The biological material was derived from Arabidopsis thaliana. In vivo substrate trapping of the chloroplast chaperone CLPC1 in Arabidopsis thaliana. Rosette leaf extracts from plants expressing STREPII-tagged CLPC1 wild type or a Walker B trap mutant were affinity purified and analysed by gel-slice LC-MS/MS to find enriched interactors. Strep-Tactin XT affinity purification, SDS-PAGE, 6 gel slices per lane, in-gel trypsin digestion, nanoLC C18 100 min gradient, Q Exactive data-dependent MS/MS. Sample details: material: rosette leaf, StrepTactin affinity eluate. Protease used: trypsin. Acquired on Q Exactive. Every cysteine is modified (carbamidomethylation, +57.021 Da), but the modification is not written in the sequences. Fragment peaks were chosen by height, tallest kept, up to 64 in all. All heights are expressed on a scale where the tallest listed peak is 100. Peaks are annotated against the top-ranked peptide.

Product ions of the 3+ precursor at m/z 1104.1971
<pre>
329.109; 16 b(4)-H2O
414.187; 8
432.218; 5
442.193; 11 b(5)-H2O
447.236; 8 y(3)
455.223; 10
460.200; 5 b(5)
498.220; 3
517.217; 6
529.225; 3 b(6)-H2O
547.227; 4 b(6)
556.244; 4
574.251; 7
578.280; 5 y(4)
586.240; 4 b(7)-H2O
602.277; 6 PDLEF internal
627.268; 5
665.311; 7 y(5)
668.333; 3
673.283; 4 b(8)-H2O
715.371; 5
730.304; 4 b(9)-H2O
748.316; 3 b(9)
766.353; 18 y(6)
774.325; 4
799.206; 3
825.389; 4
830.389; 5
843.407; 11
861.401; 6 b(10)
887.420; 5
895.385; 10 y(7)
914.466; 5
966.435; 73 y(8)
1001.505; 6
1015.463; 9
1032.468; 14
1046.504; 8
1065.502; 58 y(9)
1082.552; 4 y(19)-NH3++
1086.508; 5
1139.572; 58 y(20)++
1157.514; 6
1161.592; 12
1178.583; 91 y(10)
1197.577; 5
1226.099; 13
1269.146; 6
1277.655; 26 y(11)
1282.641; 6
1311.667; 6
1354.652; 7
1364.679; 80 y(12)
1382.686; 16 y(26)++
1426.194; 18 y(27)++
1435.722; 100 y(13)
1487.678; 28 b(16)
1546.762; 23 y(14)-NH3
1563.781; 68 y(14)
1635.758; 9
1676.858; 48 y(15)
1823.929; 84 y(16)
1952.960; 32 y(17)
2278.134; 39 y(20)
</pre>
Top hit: DGSSISGSGLGDPDLEFLQASVLVAETSMHYK [99%]
Molecular formula: C143H224N36O52S
Bonds covered: 20 of 31
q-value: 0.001
Observed mass: 3309.569 Da